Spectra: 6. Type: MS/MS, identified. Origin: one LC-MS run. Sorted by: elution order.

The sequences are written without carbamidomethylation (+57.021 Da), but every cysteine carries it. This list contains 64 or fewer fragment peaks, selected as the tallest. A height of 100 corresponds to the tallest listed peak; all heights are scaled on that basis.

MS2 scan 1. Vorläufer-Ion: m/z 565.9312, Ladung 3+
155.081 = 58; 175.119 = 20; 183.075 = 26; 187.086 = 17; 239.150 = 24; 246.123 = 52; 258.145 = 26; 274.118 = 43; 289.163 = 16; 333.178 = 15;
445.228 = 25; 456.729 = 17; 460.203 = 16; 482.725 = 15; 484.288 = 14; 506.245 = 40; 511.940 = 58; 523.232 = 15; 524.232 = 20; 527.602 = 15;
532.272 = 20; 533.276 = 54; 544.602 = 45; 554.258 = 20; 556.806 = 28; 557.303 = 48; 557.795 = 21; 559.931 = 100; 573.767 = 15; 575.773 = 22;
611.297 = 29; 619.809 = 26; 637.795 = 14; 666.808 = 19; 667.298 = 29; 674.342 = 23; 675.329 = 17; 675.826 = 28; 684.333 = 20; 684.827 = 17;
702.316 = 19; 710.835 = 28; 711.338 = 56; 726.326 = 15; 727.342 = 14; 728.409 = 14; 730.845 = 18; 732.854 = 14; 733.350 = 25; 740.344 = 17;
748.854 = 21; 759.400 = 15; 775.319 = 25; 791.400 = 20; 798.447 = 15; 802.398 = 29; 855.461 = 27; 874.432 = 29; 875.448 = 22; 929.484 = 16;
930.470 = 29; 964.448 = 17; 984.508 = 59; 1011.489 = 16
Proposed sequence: QAEENLHDQVQEQK, 99%
Mods: none | Monoisotopic mass: 1694.7860 Da
Labelled peaks:
y4: 532.272
y6: 759.400
y7: 874.432
y8: 1011.489
y8^2: 506.245
y10^2: 619.809
y11^2: 684.333
y12^2: 748.854
y2-NH3: 258.145
y10-NH3^2: 611.297
y11-H2O^2: 675.329
y11-NH3^2: 675.826
y12-NH3^2: 740.344
b2-NH3: 183.075
b6-H2O: 667.298
b8-H2O^2: 460.203
b9-H2O^2: 524.232
b10-H2O^2: 573.767
b11-H2O^2: 637.795
b12-H2O^2: 702.316
prec-H2O^3: 559.931

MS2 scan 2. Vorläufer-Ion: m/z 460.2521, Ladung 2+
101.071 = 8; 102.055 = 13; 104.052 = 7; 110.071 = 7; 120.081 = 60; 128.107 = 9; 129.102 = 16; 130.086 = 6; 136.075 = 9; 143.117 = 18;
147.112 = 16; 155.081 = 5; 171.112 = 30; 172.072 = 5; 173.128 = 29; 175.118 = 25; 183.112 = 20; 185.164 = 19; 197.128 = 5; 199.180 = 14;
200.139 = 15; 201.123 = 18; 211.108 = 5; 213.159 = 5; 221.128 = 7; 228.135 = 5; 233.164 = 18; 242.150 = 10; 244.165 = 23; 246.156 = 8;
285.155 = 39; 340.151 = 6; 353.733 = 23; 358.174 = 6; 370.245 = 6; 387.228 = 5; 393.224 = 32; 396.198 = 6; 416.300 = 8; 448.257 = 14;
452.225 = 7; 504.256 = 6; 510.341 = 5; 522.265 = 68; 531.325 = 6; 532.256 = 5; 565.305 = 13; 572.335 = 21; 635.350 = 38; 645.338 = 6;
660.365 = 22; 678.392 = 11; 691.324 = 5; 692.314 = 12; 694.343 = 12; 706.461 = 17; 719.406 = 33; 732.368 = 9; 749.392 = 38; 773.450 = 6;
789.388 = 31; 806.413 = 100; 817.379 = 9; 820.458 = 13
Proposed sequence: LGNLEFAR, 99%
Mods: none | Monoisotopic mass: 918.4923 Da
Labelled peaks:
y1: 175.118
y2: 246.156
y3: 393.224
y4: 522.265
y5: 635.350
y6: 749.392
y7: 806.413
b2: 171.112
b3: 285.155
y4-H2O: 504.256
y6-NH3: 732.368
y7-NH3: 789.388
a2: 143.117
GN internal: 172.072
NL-CO internal: 200.139
NL internal: 228.135
imm(E): 102.055
imm(F): 120.081

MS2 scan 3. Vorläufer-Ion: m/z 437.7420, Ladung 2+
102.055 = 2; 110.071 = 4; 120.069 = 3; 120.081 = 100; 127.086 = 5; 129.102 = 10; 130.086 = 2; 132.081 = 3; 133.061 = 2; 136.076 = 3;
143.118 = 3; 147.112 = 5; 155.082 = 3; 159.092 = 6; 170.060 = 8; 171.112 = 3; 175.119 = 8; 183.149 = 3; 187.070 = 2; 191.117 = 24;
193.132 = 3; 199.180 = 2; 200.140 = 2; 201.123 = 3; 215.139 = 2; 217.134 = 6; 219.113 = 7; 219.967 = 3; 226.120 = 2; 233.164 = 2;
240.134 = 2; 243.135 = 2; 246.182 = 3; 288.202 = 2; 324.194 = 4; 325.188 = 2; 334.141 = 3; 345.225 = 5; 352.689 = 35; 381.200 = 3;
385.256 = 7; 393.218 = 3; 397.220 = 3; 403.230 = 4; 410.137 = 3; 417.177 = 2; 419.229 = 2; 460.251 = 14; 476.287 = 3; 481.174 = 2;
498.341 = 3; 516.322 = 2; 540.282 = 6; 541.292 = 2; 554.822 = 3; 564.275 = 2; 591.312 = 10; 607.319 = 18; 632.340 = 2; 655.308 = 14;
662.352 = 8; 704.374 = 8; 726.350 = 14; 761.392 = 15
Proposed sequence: LGPFDVAR, 99%
Mods: none | Monoisotopic mass: 873.4709 Da
Labelled peaks:
y1: 175.119
y3: 345.225
y4: 460.251
y5: 607.319
y6: 704.374
y6^2: 352.689
y7: 761.392
y7^2: 381.200
b2: 171.112
b4-H2O: 397.220
a2: 143.118
GP-CO internal: 127.086
GP internal: 155.082
GPFD internal: 417.177
imm(F): 120.081
Likely also present: FADFM(+15.99)VK, 2+, precursor 437.21. Ions: y1 147.112, b2 219.113, y2 246.182, b3 334.141, y3 393.218, y4 540.282, y5 655.308, y6 726.350

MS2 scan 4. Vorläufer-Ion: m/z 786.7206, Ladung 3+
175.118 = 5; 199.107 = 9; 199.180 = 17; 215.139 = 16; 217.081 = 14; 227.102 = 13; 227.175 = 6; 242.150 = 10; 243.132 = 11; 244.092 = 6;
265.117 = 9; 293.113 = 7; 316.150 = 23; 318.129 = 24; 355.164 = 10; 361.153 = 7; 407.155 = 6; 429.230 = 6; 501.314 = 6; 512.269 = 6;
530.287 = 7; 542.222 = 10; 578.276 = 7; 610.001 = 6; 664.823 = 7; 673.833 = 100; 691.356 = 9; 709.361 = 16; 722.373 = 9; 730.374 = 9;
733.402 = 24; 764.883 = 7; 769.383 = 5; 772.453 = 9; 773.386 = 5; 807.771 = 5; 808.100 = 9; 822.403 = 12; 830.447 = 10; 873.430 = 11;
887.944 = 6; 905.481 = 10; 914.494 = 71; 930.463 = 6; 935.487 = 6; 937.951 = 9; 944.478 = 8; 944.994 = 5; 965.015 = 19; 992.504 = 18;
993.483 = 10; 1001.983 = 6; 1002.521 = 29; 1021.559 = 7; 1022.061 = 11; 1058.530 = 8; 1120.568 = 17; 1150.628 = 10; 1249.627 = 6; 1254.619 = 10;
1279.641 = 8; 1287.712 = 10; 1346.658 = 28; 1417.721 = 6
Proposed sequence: ELLQEAEVMKEQADQLNNQK, 90%
Mods: none | Monoisotopic mass: 2357.1533 Da
Labelled peaks:
y8: 930.463
y9: 1058.530
y13^2: 773.386
y15^2: 873.430
y16^2: 937.951
y17^2: 1001.983
b2: 243.132
y13-NH3^2: 764.883
y17-NH3^2: 993.483
a2: 215.139
Likely also present: ILPEQGLMLTGSADK, 2+, precursor 786.91. Ions: b2 227.175, y6 578.276, y8 822.403, y9 935.487, y10 992.504, y11 1120.568, y13 1346.658

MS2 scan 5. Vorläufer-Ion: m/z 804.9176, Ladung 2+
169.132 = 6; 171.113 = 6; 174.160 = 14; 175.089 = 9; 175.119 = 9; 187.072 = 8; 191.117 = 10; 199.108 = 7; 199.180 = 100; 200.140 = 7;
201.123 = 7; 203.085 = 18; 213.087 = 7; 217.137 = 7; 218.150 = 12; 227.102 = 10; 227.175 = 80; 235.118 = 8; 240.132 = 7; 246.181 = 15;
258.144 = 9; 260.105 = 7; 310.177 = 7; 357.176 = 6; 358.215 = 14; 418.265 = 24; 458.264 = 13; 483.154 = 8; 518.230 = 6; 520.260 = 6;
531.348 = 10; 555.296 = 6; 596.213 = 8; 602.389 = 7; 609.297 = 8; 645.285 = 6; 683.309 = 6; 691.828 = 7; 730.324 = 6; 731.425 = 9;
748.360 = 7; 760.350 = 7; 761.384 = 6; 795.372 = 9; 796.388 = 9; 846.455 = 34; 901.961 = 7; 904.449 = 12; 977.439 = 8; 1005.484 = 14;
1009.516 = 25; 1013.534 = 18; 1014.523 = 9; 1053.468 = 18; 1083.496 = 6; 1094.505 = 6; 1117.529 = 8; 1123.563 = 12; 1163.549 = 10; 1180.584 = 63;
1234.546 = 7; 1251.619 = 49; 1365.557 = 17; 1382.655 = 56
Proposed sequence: LIMAGNYDEALSIAK, 99%
Mods: none | Monoisotopic mass: 1607.8229 Da
Labelled peaks:
y2: 218.150
y4: 418.265
y5: 531.348
y6: 602.389
y7: 731.425
y8: 846.455
y9: 1009.516
y10: 1123.563
y11: 1180.584
y12: 1251.619
y13: 1382.655
y13^2: 691.828
b2: 227.175
b3: 358.215
y2-H2O: 200.140
y2-NH3: 201.123
y11-NH3: 1163.549
a2: 199.180
MA-CO internal: 175.089
MA internal: 203.085
MAG internal: 260.105

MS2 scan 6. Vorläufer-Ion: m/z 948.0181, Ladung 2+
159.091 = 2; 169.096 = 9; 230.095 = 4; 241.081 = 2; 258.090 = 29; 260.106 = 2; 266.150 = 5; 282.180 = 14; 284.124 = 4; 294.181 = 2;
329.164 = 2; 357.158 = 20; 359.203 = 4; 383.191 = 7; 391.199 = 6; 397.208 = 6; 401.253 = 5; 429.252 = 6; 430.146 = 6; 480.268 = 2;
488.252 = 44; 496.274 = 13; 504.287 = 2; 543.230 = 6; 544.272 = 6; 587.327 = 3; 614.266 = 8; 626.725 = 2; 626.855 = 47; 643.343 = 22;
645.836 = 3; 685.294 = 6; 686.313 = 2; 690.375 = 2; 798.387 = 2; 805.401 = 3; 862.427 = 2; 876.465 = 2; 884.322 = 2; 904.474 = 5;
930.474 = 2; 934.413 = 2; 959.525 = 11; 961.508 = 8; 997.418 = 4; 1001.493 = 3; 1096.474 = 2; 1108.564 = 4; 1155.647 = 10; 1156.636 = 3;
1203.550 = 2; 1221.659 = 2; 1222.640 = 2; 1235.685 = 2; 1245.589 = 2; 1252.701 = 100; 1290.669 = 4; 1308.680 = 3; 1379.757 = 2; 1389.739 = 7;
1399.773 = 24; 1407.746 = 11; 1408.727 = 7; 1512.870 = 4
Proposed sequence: VDPALFPPVPLFSGVPSR, 90%
Mods: none | Monoisotopic mass: 1894.0353 Da
Labelled peaks:
y3: 359.203
y9: 959.525
y9^2: 480.268
y11: 1155.647
y12: 1252.701
y12^2: 626.855
y13: 1399.773
b4: 383.191
b5: 496.274
b6: 643.343
y12-NH3: 1235.685
PA internal: 169.096
PAL internal: 282.180
DPA internal: 284.124
PPV internal: 294.181
FSGV internal: 391.199
DPAL internal: 397.208
PALF internal: 429.252

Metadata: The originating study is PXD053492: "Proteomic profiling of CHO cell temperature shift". Source species: Cricetulus griseus. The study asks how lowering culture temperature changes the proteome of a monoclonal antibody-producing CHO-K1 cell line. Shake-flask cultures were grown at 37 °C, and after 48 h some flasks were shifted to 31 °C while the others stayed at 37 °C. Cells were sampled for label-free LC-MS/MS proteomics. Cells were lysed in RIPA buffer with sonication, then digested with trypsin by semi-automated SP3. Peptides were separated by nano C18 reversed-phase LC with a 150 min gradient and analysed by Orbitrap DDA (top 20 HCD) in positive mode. Conditions of this sample: strain: CHO-K1 (monoclonal antibody producing); material: cells; medium: SFM-II; treatment: 37 °C (no shift). The proteins were cleaved with trypsin. Precursors were fragmented using HCD; instrument: Orbitrap Eclipse.